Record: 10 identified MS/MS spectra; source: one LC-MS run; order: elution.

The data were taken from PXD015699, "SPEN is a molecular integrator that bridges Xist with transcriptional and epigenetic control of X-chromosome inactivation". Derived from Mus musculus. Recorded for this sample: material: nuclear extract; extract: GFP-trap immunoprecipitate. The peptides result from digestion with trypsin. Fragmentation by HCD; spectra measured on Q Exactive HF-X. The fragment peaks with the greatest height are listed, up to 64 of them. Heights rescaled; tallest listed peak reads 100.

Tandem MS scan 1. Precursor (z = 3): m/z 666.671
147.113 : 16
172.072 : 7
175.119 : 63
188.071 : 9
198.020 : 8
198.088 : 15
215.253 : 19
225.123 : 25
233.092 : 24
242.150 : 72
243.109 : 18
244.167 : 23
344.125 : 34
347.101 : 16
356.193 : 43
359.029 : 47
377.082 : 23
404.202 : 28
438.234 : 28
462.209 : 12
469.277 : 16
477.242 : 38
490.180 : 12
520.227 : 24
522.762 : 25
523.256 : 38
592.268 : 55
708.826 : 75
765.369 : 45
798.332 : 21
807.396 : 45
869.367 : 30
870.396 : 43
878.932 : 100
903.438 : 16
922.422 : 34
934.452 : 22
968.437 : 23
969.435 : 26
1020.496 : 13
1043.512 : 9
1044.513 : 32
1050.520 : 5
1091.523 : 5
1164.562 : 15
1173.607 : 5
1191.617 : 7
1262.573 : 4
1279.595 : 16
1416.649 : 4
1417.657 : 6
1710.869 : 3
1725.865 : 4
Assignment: LQNLLHDNKDSKDNTSR
Reliability: 99%
Other possibilities: nothing close
Formula: C81H136N28O31; Source protein: BRCA1-associated RING domain protein 1 (Bard1, O70445); Neutral mass: 1996.991 Da; Order not shown by the fragments: L1-Q2, S11-K12, N14-S16
Assigned peaks:
147.113 : 16 ?
172.072 : 7 ?
175.119 : 63 y1
188.071 : 9 ?
198.020 : 8 ?
198.088 : 15 ?
215.253 : 19 ?
225.123 : 25 b2-NH3
233.092 : 24 ?
242.150 : 72 b2
243.109 : 18 int. QN
244.167 : 23 ?
344.125 : 34 ?
347.101 : 16 ?
356.193 : 43 b3
359.029 : 47 ?
377.082 : 23 ?
404.202 : 28 y7 2+
438.234 : 28 ?
462.209 : 12 ?
469.277 : 16 b4
477.242 : 38 y4
490.180 : 12 ?
520.227 : 24 ?
522.762 : 25 ?
523.256 : 38 ?
592.268 : 55 y5
708.826 : 75 y12 2+
765.369 : 45 y13 2+
798.332 : 21 ?
807.396 : 45 y7
869.367 : 30 ?
870.396 : 43 ?
878.932 : 100 y15 2+
903.438 : 16 b16-H2O 2+
922.422 : 34 y8
934.452 : 22 y16-NH3 2+
968.437 : 23 ?
969.435 : 26 ?
1020.496 : 13 ?
1043.512 : 9 ?
1044.513 : 32 ?
1050.520 : 5 y9
1091.523 : 5 ?
1164.562 : 15 y10
1173.607 : 5 b10-H2O
1191.617 : 7 b10
1262.573 : 4 ?
1279.595 : 16 y11
1416.649 : 4 y12
1417.657 : 6 y12 isotope
1710.869 : 3 ?
1725.865 : 4 ?

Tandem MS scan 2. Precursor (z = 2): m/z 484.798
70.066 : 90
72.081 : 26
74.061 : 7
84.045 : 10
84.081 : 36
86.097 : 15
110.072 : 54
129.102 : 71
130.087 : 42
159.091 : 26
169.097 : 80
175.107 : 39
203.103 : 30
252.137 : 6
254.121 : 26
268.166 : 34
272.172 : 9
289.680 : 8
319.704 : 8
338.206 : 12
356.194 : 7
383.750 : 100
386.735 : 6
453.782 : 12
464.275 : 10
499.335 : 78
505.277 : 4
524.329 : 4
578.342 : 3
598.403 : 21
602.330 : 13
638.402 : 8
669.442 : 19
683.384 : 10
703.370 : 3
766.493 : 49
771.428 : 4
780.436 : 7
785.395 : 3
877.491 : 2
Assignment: TTPAVPVRK
Reliability: 99%
Other possibilities: nothing close
Formula: C43H77N13O12; Source protein: Sororin (Cdca5, Q9CPY3); Neutral mass: 967.581 Da; Order not shown by the fragments: P6-K9
Assigned peaks:
70.066 : 90 immonium P
72.081 : 26 immonium V
74.061 : 7 a1
84.045 : 10 ?
84.081 : 36 immonium K-NH3
86.097 : 15 ?
110.072 : 54 ?
129.102 : 71 y1-H2O
130.087 : 42 y1-NH3
159.091 : 26 ?
169.097 : 80 int. PA
175.107 : 39 a2
203.103 : 30 b2
252.137 : 6 ?
254.121 : 26 ?
268.166 : 34 int. PAV
272.172 : 9 ?
289.680 : 8 ?
319.704 : 8 ?
338.206 : 12 ?
356.194 : 7 ?
383.750 : 100 y7 2+
386.735 : 6 ?
453.782 : 12 ?
464.275 : 10 ?
499.335 : 78 y4
505.277 : 4 ?
524.329 : 4 ?
578.342 : 3 ?
598.403 : 21 y5
602.330 : 13 ?
638.402 : 8 ?
669.442 : 19 y6
683.384 : 10 ?
703.370 : 3 ?
766.493 : 49 y7
771.428 : 4 ?
780.436 : 7 ?
785.395 : 3 ?
877.491 : 2 ?

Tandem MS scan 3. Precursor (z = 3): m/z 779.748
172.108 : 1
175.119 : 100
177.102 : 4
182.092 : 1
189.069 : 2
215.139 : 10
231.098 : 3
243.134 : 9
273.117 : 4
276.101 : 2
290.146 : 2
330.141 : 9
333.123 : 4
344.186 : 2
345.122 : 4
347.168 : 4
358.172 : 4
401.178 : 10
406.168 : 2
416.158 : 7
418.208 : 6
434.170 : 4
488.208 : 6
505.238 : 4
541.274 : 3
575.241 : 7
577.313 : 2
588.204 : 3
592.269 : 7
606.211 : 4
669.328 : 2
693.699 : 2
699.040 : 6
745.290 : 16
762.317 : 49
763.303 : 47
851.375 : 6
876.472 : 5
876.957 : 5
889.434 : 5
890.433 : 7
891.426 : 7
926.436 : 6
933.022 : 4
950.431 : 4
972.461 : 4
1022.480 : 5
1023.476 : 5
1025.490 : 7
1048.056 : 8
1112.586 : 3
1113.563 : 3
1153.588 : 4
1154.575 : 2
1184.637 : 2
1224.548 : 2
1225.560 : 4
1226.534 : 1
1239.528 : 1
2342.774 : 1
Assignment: IETELKEELVKVEQQHQEK
Reliability: 99%
Other possibilities: nothing close
Formula: C101H169N27O36; Source protein: Chromosome-associated kinesin KIF4 (Kif4, P33174); Neutral mass: 2336.222 Da; Order not shown by the fragments: K6-V10, E13-Q14, H16-K19
Assigned peaks:
172.108 : 1 ?
175.119 : 100 ?
177.102 : 4 ?
182.092 : 1 ?
189.069 : 2 ?
215.139 : 10 a2
231.098 : 3 ?
243.134 : 9 b2
273.117 : 4 ?
276.101 : 2 ?
290.146 : 2 ?
330.141 : 9 ?
333.123 : 4 ?
344.186 : 2 b3
345.122 : 4 ?
347.168 : 4 ?
358.172 : 4 ?
401.178 : 10 ?
406.168 : 2 ?
416.158 : 7 ?
418.208 : 6 ?
434.170 : 4 ?
488.208 : 6 ?
505.238 : 4 ?
541.274 : 3 y4
575.241 : 7 ?
577.313 : 2 y9 2+
588.204 : 3 ?
592.269 : 7 ?
606.211 : 4 ?
669.328 : 2 y5
693.699 : 2 ?
699.040 : 6 y17 3+
745.290 : 16 ?
762.317 : 49 ?
763.303 : 47 ?
851.375 : 6 ?
876.472 : 5 y14 2+
876.957 : 5 ?
889.434 : 5 ?
890.433 : 7 ?
891.426 : 7 ?
926.436 : 6 y7
933.022 : 4 y15 2+
950.431 : 4 ?
972.461 : 4 ?
1022.480 : 5 ?
1023.476 : 5 ?
1025.490 : 7 y8
1048.056 : 8 y17 2+
1112.586 : 3 y18 2+
1113.563 : 3 ?
1153.588 : 4 y9
1154.575 : 2 ?
1184.637 : 2 b10
1224.548 : 2 ?
1225.560 : 4 ?
1226.534 : 1 ?
1239.528 : 1 ?
2342.774 : 1 ?

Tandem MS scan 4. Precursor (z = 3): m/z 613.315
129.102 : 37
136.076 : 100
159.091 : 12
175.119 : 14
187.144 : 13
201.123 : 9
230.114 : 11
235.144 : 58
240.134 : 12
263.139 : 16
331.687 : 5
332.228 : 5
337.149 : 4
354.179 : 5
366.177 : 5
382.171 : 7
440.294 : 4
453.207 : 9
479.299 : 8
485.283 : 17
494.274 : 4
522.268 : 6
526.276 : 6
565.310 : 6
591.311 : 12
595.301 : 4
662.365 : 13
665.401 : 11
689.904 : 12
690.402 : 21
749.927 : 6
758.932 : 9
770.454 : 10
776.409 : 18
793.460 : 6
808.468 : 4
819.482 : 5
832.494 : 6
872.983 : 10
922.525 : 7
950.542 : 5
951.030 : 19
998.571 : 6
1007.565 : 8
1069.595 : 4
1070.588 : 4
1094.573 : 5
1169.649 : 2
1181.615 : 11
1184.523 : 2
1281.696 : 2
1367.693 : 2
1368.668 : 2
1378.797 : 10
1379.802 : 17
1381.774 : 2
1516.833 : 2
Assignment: EGVNASVSSDVQSVFKGK
Reliability: 90%
Other possibilities: nothing close
Formula: C78H128N22O29; Source protein: Splicing factor Cactin (Cactin, Q9CS00); Neutral mass: 1836.923 Da; Order not shown by the fragments: E1-A5, S6-V7, D10-V11, S13-V14, K16-K18
Assigned peaks:
129.102 : 37 y1-H2O
136.076 : 100 ?
159.091 : 12 ?
175.119 : 14 ?
187.144 : 13 ?
201.123 : 9 ?
230.114 : 11 ?
235.144 : 58 ?
240.134 : 12 ?
263.139 : 16 ?
331.687 : 5 ?
332.228 : 5 y3
337.149 : 4 ?
354.179 : 5 ?
366.177 : 5 ?
382.171 : 7 b4-H2O
440.294 : 4 ?
453.207 : 9 b5-H2O
479.299 : 8 y4
485.283 : 17 ?
494.274 : 4 ?
522.268 : 6 ?
526.276 : 6 ?
565.310 : 6 ?
591.311 : 12 y11 2+
595.301 : 4 ?
662.365 : 13 ?
665.401 : 11 y6
689.904 : 12 ?
690.402 : 21 ?
749.927 : 6 ?
758.932 : 9 ?
770.454 : 10 ?
776.409 : 18 ?
793.460 : 6 y7
808.468 : 4 ?
819.482 : 5 ?
832.494 : 6 ?
872.983 : 10 ?
922.525 : 7 ?
950.542 : 5 ?
951.030 : 19 ?
998.571 : 6 ?
1007.565 : 8 y9
1069.595 : 4 ?
1070.588 : 4 ?
1094.573 : 5 y10
1169.649 : 2 ?
1181.615 : 11 y11
1184.523 : 2 ?
1281.696 : 2 ?
1367.693 : 2 y13
1368.668 : 2 ?
1378.797 : 10 ?
1379.802 : 17 ?
1381.774 : 2 ?
1516.833 : 2 ?

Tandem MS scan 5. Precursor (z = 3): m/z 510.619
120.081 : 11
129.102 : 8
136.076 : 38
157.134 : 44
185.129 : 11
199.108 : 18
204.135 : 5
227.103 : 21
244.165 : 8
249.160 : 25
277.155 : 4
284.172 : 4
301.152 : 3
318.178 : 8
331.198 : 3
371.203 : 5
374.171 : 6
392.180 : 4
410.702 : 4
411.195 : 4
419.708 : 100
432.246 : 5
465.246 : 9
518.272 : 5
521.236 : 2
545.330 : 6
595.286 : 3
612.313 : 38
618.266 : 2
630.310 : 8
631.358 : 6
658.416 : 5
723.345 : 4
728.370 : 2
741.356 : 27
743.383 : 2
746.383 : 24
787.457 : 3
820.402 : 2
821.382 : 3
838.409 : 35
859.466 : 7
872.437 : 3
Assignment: KEESGVLEILTSPK
Reliability: 90%
Other possibilities: nothing close
Formula: C67H116N16O24; Source protein: Developmental pluripotency-associated protein 2 (Dppa2, Q9CWH0); Neutral mass: 1528.835 Da; Order not shown by the fragments: K1-V6, P13-K14
Assigned peaks:
120.081 : 11 ?
129.102 : 8 y1-H2O
136.076 : 38 ?
157.134 : 44 ?
185.129 : 11 ?
199.108 : 18 ?
204.135 : 5 ?
227.103 : 21 ?
244.165 : 8 y2
249.160 : 25 ?
277.155 : 4 ?
284.172 : 4 ?
301.152 : 3 ?
318.178 : 8 ?
331.198 : 3 y3
371.203 : 5 ?
374.171 : 6 ?
392.180 : 4 ?
410.702 : 4 ?
411.195 : 4 ?
419.708 : 100 ?
432.246 : 5 y4
465.246 : 9 ?
518.272 : 5 ?
521.236 : 2 ?
545.330 : 6 y5
595.286 : 3 ?
612.313 : 38 ?
618.266 : 2 ?
630.310 : 8 b6
631.358 : 6 ?
658.416 : 5 y6
723.345 : 4 ?
728.370 : 2 ?
741.356 : 27 ?
743.383 : 2 ?
746.383 : 24 ?
787.457 : 3 y7
820.402 : 2 ?
821.382 : 3 ?
838.409 : 35 ?
859.466 : 7 ?
872.437 : 3 b8

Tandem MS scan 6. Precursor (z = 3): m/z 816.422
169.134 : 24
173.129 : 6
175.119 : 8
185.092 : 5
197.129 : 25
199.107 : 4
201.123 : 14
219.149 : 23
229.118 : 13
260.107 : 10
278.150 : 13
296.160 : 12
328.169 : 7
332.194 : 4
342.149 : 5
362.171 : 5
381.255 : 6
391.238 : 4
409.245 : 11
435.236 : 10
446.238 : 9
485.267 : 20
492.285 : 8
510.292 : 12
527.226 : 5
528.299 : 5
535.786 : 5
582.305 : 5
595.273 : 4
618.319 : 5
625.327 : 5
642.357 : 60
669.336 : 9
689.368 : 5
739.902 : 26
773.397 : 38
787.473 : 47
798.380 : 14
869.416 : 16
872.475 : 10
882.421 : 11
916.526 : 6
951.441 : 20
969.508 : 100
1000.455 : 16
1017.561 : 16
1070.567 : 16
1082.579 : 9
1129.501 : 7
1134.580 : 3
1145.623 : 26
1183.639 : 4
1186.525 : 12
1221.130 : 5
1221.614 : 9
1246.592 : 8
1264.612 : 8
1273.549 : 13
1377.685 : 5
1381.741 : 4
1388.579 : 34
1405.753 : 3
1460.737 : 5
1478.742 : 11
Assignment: KESSYSSLSPPTLTPVMPVNAGGK
Reliability: 99%
Other possibilities: nothing close
Formula: C107H175N27O36S; Source protein: Probable JmjC domain-containing histone demethylation protein 2C (Jmjd1c, Q69ZK6); Neutral mass: 2446.244 Da; Order not shown by the fragments: K1-Y5, S6-L8, P11-T12, P18-V19, A21-K24
Assigned peaks:
169.134 : 24 int. PV-CO
173.129 : 6 int. SL-CO
175.119 : 8 ?
185.092 : 5 int. SP
197.129 : 25 int. PV
199.107 : 4 int. PT
201.123 : 14 int. SL
219.149 : 23 ?
229.118 : 13 ?
260.107 : 10 ?
278.150 : 13 int. PPT-H2O
296.160 : 12 int. PPT
328.169 : 7 int. PVM
332.194 : 4 y4
342.149 : 5 ?
362.171 : 5 ?
381.255 : 6 ?
391.238 : 4 ?
409.245 : 11 int. PPTL
435.236 : 10 ?
446.238 : 9 y5
485.267 : 20 y10 2+
492.285 : 8 ?
510.292 : 12 int. PPTLT
527.226 : 5 ?
528.299 : 5 ?
535.786 : 5 y11 2+
582.305 : 5 ?
595.273 : 4 b5
618.319 : 5 ?
625.327 : 5 y7-NH3
642.357 : 60 y7
669.336 : 9 ?
689.368 : 5 ?
739.902 : 26 y15 2+
773.397 : 38 y8
787.473 : 47 ?
798.380 : 14 ?
869.416 : 16 ?
872.475 : 10 y9
882.421 : 11 b8
916.526 : 6 ?
951.441 : 20 b9-H2O
969.508 : 100 y10
1000.455 : 16 ?
1017.561 : 16 ?
1070.567 : 16 y11
1082.579 : 9 ?
1129.501 : 7 ?
1134.580 : 3 ?
1145.623 : 26 ?
1183.639 : 4 y12
1186.525 : 12 ?
1221.130 : 5 ?
1221.614 : 9 ?
1246.592 : 8 b12-H2O
1264.612 : 8 b12
1273.549 : 13 ?
1377.685 : 5 b13
1381.741 : 4 y14
1388.579 : 34 ?
1405.753 : 3 ?
1460.737 : 5 b14-H2O
1478.742 : 11 b14

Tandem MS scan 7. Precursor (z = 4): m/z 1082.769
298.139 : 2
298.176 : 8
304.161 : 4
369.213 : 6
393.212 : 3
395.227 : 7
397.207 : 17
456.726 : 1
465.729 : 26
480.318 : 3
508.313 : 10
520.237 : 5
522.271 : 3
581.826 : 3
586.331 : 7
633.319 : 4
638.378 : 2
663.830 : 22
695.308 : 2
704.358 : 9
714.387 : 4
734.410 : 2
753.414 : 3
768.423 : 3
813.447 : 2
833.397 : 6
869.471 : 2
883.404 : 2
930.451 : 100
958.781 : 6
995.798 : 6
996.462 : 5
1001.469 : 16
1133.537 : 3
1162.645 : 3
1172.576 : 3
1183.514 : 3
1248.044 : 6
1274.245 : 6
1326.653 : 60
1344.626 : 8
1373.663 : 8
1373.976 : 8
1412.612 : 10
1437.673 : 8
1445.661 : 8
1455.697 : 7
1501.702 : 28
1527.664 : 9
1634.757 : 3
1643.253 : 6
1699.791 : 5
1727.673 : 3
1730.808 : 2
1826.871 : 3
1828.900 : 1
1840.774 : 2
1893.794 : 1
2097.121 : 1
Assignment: IPSPLPESNKVLTEGEENDEEGHGSNLEPGEIPEALSEER
Reliability: 90%
Other possibilities: nothing close
Formula: C182H287N49O73; Source protein: Lysine-specific demethylase 4C (Kdm4c, Q8VCD7); Neutral mass: 4327.047 Da; Order not shown by the fragments: I1-S3, P6-E7, S8-V11, L12-E14, G15-H23, G24-L27, P29-G30, S37-E38, E39-R40
Assigned peaks:
298.139 : 2 int. PEA
298.176 : 8 b3
304.161 : 4 y2
369.213 : 6 ?
393.212 : 3 ?
395.227 : 7 b4
397.207 : 17 int. LEPG
456.726 : 1 y8-H2O 2+
465.729 : 26 y8 2+
480.318 : 3 a5
508.313 : 10 b5
520.237 : 5 y4
522.271 : 3 y9 2+
581.826 : 3 b11 2+
586.331 : 7 ?
633.319 : 4 y5
638.378 : 2 ?
663.830 : 22 y12 2+
695.308 : 2 ?
704.358 : 9 y6
714.387 : 4 ?
734.410 : 2 b7
753.414 : 3 b14 2+
768.423 : 3 ?
813.447 : 2 ?
833.397 : 6 y7
869.471 : 2 ?
883.404 : 2 ?
930.451 : 100 y8
958.781 : 6 ?
995.798 : 6 ?
996.462 : 5 ?
1001.469 : 16 b28 3+
1133.537 : 3 b32 3+
1162.645 : 3 b11
1172.576 : 3 y10
1183.514 : 3 ?
1248.044 : 6 ?
1274.245 : 6 y35 3+
1326.653 : 60 y12
1344.626 : 8 ?
1373.663 : 8 ?
1373.976 : 8 ?
1412.612 : 10 ?
1437.673 : 8 y13-H2O
1445.661 : 8 ?
1455.697 : 7 y13
1501.702 : 28 b28 2+
1527.664 : 9 ?
1634.757 : 3 ?
1643.253 : 6 b31 2+
1699.791 : 5 b32 2+
1727.673 : 3 ?
1730.808 : 2 ?
1826.871 : 3 y17
1828.900 : 1 ?
1840.774 : 2 ?
1893.794 : 1 ?
2097.121 : 1 ?

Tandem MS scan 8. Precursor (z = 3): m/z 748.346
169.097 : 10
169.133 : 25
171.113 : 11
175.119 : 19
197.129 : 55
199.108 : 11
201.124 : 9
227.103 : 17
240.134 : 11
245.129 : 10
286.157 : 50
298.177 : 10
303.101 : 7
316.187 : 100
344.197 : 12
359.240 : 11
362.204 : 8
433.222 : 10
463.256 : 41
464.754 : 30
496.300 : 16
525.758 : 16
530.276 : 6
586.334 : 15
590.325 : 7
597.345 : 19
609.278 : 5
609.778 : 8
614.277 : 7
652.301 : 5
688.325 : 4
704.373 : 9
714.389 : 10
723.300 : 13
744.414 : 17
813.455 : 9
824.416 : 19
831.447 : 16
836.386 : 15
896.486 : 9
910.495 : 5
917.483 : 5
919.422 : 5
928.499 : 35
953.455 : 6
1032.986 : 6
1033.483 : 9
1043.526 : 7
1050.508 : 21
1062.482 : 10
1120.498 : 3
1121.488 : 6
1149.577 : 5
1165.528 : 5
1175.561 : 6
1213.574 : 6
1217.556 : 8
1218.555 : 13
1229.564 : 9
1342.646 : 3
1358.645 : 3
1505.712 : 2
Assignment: ADAENLMYVADPESFEVNTK
Reliability: 90%
Other possibilities: nothing close
Formula: C97H147N23O36S; Source protein: Protein ECT2 (Ect2, Q07139); Neutral mass: 2242.016 Da; Order not shown by the fragments: A1-L6, M7-A10, S14-V17, N18-K20
Assigned peaks:
169.097 : 10 ?
169.133 : 25 ?
171.113 : 11 ?
175.119 : 19 ?
197.129 : 55 ?
199.108 : 11 ?
201.124 : 9 ?
227.103 : 17 ?
240.134 : 11 ?
245.129 : 10 ?
286.157 : 50 ?
298.177 : 10 ?
303.101 : 7 ?
316.187 : 100 ?
344.197 : 12 y3-H2O
359.240 : 11 ?
362.204 : 8 y3
433.222 : 10 ?
463.256 : 41 ?
464.754 : 30 ?
496.300 : 16 ?
525.758 : 16 y9 2+
530.276 : 6 ?
586.334 : 15 ?
590.325 : 7 ?
597.345 : 19 ?
609.278 : 5 ?
609.778 : 8 y11-H2O 2+
614.277 : 7 b6
652.301 : 5 ?
688.325 : 4 ?
704.373 : 9 ?
714.389 : 10 ?
723.300 : 13 ?
744.414 : 17 ?
813.455 : 9 ?
824.416 : 19 y7
831.447 : 16 ?
836.386 : 15 ?
896.486 : 9 ?
910.495 : 5 ?
917.483 : 5 ?
919.422 : 5 ?
928.499 : 35 ?
953.455 : 6 y8
1032.986 : 6 ?
1033.483 : 9 y9-NH3
1043.526 : 7 ?
1050.508 : 21 y9
1062.482 : 10 ?
1120.498 : 3 ?
1121.488 : 6 ?
1149.577 : 5 ?
1165.528 : 5 y10
1175.561 : 6 ?
1213.574 : 6 ?
1217.556 : 8 ?
1218.555 : 13 y11-H2O
1229.564 : 9 ?
1342.646 : 3 ?
1358.645 : 3 ?
1505.712 : 2 ?

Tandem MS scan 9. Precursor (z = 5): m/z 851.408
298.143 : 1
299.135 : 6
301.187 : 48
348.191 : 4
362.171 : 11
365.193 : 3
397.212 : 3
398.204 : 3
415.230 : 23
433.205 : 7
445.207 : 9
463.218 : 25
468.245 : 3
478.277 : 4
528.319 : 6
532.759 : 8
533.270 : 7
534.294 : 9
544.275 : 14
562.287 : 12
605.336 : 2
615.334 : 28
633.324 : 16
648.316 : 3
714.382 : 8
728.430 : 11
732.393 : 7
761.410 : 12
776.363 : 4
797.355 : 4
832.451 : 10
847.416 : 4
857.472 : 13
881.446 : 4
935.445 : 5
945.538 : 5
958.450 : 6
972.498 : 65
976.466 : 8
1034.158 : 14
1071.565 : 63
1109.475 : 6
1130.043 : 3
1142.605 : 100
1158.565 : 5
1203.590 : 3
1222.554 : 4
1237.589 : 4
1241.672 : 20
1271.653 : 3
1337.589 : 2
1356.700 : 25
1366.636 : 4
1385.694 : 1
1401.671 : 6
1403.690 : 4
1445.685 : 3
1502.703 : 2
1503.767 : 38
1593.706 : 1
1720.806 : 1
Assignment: AGHVLSTSAGNSAPNSPMAMLHISSNPEKEFDDVIDNIMR
Reliability: 90%
Other possibilities: nothing close
Formula: C179H286N52O62S3; Source protein: Transcription factor EB (Tfeb, Q9R210); Neutral mass: 4252.004 Da; Order not shown by the fragments: A1-V4, S6-G10, N11-A13, P14-S16, P17-L21, H22-N26, P27-K29, F31-V34, D36-R40
Assigned peaks:
298.143 : 1 ?
299.135 : 6 ?
301.187 : 48 ?
348.191 : 4 ?
362.171 : 11 ?
365.193 : 3 b4
397.212 : 3 ?
398.204 : 3 ?
415.230 : 23 ?
433.205 : 7 ?
445.207 : 9 ?
463.218 : 25 ?
468.245 : 3 ?
478.277 : 4 b5
528.319 : 6 ?
532.759 : 8 b12-H2O 2+
533.270 : 7 ?
534.294 : 9 ?
544.275 : 14 ?
562.287 : 12 ?
605.336 : 2 ?
615.334 : 28 ?
633.324 : 16 ?
648.316 : 3 y5
714.382 : 8 ?
728.430 : 11 ?
732.393 : 7 ?
761.410 : 12 y6
776.363 : 4 ?
797.355 : 4 ?
832.451 : 10 ?
847.416 : 4 ?
857.472 : 13 ?
881.446 : 4 b10
935.445 : 5 ?
945.538 : 5 ?
958.450 : 6 ?
972.498 : 65 ?
976.466 : 8 ?
1034.158 : 14 y27 3+
1071.565 : 63 ?
1109.475 : 6 ?
1130.043 : 3 y19 2+
1142.605 : 100 ?
1158.565 : 5 ?
1203.590 : 3 ?
1222.554 : 4 ?
1237.589 : 4 y10
1241.672 : 20 ?
1271.653 : 3 ?
1337.589 : 2 ?
1356.700 : 25 ?
1366.636 : 4 y11
1385.694 : 1 ?
1401.671 : 6 y24 2+
1403.690 : 4 ?
1445.685 : 3 ?
1502.703 : 2 ?
1503.767 : 38 ?
1593.706 : 1 ?
1720.806 : 1 y14

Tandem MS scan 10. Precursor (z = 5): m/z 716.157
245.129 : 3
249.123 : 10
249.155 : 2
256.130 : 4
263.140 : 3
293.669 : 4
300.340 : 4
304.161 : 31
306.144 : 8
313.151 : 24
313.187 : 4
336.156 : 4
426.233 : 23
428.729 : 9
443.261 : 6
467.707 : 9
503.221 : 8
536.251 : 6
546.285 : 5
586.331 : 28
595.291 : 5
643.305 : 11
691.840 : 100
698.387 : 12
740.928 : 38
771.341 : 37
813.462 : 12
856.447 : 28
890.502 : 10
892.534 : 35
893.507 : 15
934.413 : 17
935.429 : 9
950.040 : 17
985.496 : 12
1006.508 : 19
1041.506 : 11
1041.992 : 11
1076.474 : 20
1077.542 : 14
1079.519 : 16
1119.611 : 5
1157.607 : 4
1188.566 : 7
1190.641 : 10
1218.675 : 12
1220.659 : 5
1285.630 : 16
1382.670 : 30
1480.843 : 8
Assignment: AHVDSFNYAALEGLSHAVQAIPPFEFAFKDER
Reliability: 90%
Other possibilities: nothing close
Formula: C165H238N42O48; Source protein: DNA-directed RNA polymerase I subunit RPA2 (Polr1b, P70700); Neutral mass: 3575.749 Da; Order not shown by the fragments: A1-N7, E12-I21, E25-D30, E31-R32
Assigned peaks:
245.129 : 3 int. PF
249.123 : 10 ?
249.155 : 2 ?
256.130 : 4 ?
263.140 : 3 ?
293.669 : 4 ?
300.340 : 4 ?
304.161 : 31 y2
306.144 : 8 int. YAA
313.151 : 24 ?
313.187 : 4 int. QAI
336.156 : 4 ?
426.233 : 23 ?
428.729 : 9 ?
443.261 : 6 ?
467.707 : 9 b8 2+
503.221 : 8 b9 2+
536.251 : 6 ?
546.285 : 5 ?
586.331 : 28 ?
595.291 : 5 b11 2+
643.305 : 11 y10 2+
691.840 : 100 y11 2+
698.387 : 12 ?
740.928 : 38 ?
771.341 : 37 b7
813.462 : 12 ?
856.447 : 28 ?
890.502 : 10 ?
892.534 : 35 ?
893.507 : 15 ?
934.413 : 17 b8
935.429 : 9 ?
950.040 : 17 ?
985.496 : 12 ?
1006.508 : 19 ?
1041.506 : 11 y8
1041.992 : 11 ?
1076.474 : 20 b10
1077.542 : 14 ?
1079.519 : 16 ?
1119.611 : 5 ?
1157.607 : 4 ?
1188.566 : 7 y9
1190.641 : 10 ?
1218.675 : 12 ?
1220.659 : 5 ?
1285.630 : 16 y10
1382.670 : 30 y11
1480.843 : 8 ?